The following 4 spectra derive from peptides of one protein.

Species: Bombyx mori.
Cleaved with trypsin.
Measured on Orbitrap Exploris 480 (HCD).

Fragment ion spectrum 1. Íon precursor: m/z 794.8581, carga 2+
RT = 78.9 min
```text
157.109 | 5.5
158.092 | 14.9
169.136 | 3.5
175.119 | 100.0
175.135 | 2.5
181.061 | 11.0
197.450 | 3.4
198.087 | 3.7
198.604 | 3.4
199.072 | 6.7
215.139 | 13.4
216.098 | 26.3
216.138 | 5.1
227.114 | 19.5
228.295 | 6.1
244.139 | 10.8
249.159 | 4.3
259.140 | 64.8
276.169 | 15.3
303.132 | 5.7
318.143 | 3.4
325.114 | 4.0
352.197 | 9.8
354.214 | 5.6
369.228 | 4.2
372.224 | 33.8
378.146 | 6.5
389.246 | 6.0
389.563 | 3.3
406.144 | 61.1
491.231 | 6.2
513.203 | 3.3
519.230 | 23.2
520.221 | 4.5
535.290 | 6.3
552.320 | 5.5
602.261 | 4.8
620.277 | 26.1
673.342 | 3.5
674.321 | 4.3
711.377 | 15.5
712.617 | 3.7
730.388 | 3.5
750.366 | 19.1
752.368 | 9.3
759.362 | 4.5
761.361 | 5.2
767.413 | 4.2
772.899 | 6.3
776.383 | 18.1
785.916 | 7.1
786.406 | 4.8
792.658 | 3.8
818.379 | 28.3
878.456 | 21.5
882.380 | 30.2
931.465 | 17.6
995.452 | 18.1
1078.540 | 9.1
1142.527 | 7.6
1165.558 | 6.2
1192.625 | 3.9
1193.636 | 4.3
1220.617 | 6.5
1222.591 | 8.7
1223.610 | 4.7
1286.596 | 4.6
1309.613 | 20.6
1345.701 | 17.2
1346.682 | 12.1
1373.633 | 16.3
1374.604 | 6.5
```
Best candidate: SQSGSFLGSWM(ox)ETR (very high)
Annotated peaks: y1 175.119; y2 276.169; y7 882.380; y8 995.452; y9 1142.527; y11 1286.596; y12 1373.633; b2 216.098; b3 303.132; y1-H2O 157.109; y1-NH3 158.092; y2-NH3 259.140; y6-CH4SO 761.361; y7-CH4SO 818.379; y8-CH4SO 931.465; y9-CH4SO 1078.540; y11-CH4SO 1222.591; y12-CH4SO 1309.613; b2-H2O 198.087; b2-NH3 199.072
Likely interfering peptide: SRPALADGFGTFPPR/2 at m/z 794.92, with b2 244.139; y3 369.228; b7 711.377; y8 878.456; b12 1220.617; y13 1345.701

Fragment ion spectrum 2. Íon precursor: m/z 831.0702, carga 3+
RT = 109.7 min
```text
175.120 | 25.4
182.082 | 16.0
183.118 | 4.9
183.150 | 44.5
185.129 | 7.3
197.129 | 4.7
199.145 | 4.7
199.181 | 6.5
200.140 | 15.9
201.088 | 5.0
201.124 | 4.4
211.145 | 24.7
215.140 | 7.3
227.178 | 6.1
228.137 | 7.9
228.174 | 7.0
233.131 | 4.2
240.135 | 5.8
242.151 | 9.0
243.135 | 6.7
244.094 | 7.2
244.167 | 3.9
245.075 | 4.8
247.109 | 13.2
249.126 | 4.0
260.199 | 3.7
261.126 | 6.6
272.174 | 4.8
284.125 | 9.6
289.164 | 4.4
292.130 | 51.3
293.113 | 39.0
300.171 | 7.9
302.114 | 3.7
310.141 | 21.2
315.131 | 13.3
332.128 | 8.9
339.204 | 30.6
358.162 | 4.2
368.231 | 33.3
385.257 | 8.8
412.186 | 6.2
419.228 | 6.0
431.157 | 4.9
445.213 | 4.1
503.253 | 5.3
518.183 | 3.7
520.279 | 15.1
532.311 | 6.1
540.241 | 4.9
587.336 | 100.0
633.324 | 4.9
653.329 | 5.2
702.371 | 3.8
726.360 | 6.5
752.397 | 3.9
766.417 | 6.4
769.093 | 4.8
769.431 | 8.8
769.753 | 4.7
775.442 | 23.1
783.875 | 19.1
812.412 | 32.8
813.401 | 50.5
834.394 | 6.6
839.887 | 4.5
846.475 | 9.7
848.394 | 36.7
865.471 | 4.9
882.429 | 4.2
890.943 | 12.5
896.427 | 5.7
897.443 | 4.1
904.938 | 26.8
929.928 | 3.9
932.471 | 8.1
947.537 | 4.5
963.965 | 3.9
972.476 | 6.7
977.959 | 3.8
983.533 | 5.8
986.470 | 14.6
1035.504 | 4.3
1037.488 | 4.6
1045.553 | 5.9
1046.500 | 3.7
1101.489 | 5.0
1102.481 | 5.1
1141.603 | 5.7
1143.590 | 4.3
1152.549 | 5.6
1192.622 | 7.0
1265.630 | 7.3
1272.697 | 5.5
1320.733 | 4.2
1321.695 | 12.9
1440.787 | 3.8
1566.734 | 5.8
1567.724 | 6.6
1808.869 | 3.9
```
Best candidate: KNYAEDRFQLWDELYPIQY (very high)
Annotated peaks: y1 182.082; y2 310.141; y4 520.279; b9 1152.549; b10 1265.630; b10++ 633.324; b11++ 726.360; b12 1566.734; b12++ 783.875; b13++ 848.394; b14 1808.869; b14++ 904.938; b15++ 986.470; y2-H2O 292.130; y2-NH3 293.113; y4-NH3 503.253; b13-NH3++ 839.887; b14-NH3++ 896.427; b15-NH3++ 977.959; PIQ internal 339.204; DEL internal 358.162; WDE internal 431.157

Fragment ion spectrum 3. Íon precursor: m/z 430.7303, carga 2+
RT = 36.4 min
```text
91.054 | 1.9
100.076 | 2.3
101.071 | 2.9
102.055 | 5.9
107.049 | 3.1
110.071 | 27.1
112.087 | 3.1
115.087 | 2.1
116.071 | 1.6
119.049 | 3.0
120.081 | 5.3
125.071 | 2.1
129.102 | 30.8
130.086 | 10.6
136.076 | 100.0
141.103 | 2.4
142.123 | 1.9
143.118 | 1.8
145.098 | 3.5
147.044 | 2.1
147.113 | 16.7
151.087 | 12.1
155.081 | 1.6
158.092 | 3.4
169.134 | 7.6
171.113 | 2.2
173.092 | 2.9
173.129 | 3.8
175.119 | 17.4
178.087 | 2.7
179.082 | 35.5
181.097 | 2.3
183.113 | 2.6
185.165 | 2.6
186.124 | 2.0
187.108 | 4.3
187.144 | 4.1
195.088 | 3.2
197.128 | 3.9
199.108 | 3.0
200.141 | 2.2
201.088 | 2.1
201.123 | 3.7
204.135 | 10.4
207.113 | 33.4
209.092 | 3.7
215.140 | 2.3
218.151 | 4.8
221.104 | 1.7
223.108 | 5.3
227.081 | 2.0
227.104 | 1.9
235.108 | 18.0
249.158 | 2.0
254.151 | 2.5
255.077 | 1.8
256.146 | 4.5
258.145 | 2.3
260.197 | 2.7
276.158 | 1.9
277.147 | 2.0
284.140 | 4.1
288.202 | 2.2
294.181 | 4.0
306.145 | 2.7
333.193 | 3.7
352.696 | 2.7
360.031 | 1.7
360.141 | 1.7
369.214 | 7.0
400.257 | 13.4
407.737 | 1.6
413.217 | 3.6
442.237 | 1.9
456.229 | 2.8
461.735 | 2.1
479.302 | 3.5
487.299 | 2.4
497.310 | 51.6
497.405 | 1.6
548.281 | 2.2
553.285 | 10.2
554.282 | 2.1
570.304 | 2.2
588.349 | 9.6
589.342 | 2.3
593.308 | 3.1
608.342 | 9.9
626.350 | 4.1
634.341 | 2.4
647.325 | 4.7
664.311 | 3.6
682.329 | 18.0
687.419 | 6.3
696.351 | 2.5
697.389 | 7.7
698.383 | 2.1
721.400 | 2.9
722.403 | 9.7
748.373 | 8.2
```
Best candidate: YAEPPVGK (very high)
Annotated peaks: y1 147.113; y2 204.135; y4 400.257; y5 497.310; y5++ 249.158; y6 626.350; y7 697.389; b2 235.108; y1-H2O 129.102; y1-NH3 130.086; y2-H2O 186.124; y2-NH3 187.108; y6-H2O 608.342; a2 207.113; PV-CO internal 169.134; AE-CO internal 173.092; PV internal 197.128; EP-CO internal 199.108; AE internal 201.088; EP-H2O internal 209.092; EP internal 227.104; PVG internal 254.151; PPV internal 294.181; imm(E) 102.055; imm(Y) 136.076

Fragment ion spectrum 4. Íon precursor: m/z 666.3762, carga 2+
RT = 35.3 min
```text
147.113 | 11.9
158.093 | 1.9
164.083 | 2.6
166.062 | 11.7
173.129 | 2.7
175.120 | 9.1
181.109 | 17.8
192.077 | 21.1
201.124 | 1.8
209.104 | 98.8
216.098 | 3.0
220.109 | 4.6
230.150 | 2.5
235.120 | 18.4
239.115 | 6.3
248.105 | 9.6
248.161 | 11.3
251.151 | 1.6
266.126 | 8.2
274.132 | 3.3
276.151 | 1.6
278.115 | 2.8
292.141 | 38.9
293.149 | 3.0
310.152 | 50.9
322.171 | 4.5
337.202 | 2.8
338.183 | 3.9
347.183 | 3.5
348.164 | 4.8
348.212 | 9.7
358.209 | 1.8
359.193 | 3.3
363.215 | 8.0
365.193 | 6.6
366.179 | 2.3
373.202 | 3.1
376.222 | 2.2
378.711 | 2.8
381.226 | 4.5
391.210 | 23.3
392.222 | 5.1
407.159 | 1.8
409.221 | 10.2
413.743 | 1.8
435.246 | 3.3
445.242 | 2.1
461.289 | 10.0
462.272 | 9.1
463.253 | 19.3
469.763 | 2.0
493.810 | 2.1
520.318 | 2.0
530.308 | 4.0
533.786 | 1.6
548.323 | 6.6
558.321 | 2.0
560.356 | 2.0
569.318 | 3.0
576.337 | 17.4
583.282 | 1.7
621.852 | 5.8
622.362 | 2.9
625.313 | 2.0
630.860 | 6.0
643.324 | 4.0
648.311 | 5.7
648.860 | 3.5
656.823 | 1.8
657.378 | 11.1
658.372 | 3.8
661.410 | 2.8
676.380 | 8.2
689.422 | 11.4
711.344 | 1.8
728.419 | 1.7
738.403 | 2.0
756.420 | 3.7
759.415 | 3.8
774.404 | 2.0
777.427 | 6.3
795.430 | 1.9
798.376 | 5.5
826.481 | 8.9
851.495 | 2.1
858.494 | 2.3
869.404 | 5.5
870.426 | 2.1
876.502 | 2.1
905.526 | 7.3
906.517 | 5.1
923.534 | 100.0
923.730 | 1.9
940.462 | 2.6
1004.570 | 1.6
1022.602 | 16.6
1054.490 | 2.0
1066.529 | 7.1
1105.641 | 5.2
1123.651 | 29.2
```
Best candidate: AHTVPHIISQTK (very high)
Annotated peaks: y1 147.113; y2 248.161; y3 376.222; y4 463.253; y5 576.337; y6 689.422; y7 826.481; y7++ 413.743; y8 923.534; y8++ 462.272; y9 1022.602; y10 1123.651; y11++ 630.860; b2 209.104; b3 310.152; b4 409.221; b6++ 322.171; b7 756.420; b7++ 378.711; y2-H2O 230.150; y3-H2O 358.209; y3-NH3 359.193; y4-H2O 445.242; y5-H2O 558.321; y8-H2O 905.526; y10-H2O 1105.641; y11-H2O++ 621.852; b3-H2O 292.141; b4-H2O 391.210; b7-H2O 738.403; b8-H2O 851.495; b9-H2O++ 469.763; a2 181.109; a4 381.226; a7 728.419; prec-H2O++ 657.378; TV-CO internal 173.129; TV internal 201.124; SQ internal 216.098; PH internal 235.120; HT internal 239.115; HI internal 251.151; HTV internal 338.183; PHII internal 461.289; PHIIS internal 548.323; PHIISQ internal 676.380

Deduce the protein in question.
Carboxylic ester hydrolase (100141431, B0FGV8).

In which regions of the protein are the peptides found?
SQSGSFLGSWMETR (39-52), YAEPPVGK (65-72), AHTVPHIISQTK (334-345), KNYAEDRFQLWDELYPIQY (543-561).

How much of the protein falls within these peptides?
The peptides cover 53 of the 561 residues, i.e. 9%.